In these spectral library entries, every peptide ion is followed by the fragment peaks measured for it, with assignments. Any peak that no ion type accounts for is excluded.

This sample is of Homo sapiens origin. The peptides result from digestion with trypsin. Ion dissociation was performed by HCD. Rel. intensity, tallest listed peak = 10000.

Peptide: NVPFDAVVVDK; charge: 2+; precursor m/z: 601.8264
214.119, 2146 [b2]
360.158, 2217 [PFD internal]
361.209, 1416 [y3]
431.196, 4429 [PFDA internal]
460.273, 1777 [y4]
495.269, 6025 [y9^2]
530.265, 3193 [PFDAV internal]
629.333, 3652 [PFDAVV internal]
745.408, 4517 [y7]
892.478, 4172 [y8]
989.535, 10000 [y9]
Assignment confidence: 0.99